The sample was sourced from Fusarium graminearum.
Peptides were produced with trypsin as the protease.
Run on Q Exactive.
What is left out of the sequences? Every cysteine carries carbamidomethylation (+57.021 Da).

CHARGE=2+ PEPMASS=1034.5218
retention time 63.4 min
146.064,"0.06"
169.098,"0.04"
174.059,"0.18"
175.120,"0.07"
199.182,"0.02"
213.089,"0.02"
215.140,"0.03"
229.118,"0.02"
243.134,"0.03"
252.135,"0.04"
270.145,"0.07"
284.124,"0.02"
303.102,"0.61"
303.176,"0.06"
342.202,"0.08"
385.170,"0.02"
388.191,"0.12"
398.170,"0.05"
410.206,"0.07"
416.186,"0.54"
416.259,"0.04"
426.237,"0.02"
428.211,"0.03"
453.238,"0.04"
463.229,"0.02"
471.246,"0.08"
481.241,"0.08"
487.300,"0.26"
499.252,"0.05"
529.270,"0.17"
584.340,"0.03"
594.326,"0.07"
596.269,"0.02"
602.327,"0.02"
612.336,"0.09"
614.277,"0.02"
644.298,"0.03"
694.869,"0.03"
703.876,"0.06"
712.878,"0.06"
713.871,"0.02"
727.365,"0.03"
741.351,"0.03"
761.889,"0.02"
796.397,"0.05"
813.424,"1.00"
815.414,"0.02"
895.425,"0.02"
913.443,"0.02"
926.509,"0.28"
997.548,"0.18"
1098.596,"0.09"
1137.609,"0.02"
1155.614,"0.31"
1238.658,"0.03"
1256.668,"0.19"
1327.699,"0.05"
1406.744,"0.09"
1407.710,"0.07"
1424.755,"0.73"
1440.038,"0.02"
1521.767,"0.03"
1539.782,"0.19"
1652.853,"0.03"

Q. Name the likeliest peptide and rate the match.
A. [Acetyl]-MELLDPATGTALPNDAIQR - 99%

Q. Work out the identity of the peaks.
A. 175.120 y1, 303.176 y2, 416.259 y3, 487.300 y4, 602.327 y5, 813.424 y7, 926.509 y8, 997.548 y9, 1098.596 y10, 1155.614 y11, 1256.668 y12, 1327.699 y13, 1424.755 y14, 712.878 y14(2+), 1539.782 y15, 1652.853 y16, 174.059 b1, 303.102 b2, 416.186 b3, 529.270 b4, 644.298 b5, 741.351 b6, 913.443 b8, 796.397 y7-NH3, 1137.609 y11-H2O, 1238.658 y12-H2O, 1406.744 y14-H2O, 703.876 y14-H2O(2+), 1521.767 y15-H2O, 895.425 b8-H2O, 146.064 a1, 388.191 a3, 169.098 internal PA, 213.089 internal DP, 215.140 internal EL-CO, 229.118 internal LD, 243.134 internal EL, 252.135 internal PAT-H2O, 270.145 internal PAT, 284.124 internal DPA, 342.202 internal LLD, 385.170 internal DPAT, 398.170 internal PNDA, 471.246 internal ELLD, 499.252 internal PATGTA

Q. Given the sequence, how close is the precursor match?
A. Since the calculated m/z is 1034.5226, the error works out to -0.8 ppm.

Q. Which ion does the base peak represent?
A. It is y7 at m/z 813.424: the last 7 residues (PNDAIQR), charge 1+.

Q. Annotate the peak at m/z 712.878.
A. m/z 712.878 corresponds to y14(2+), i.e. the last 14 residues (PATGTALPNDAIQR), charge 2+.

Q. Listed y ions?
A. y1, y2, y3, y4, y5, y7, y8, y9, y10, y11, y12, y13, y14, y15 and y16.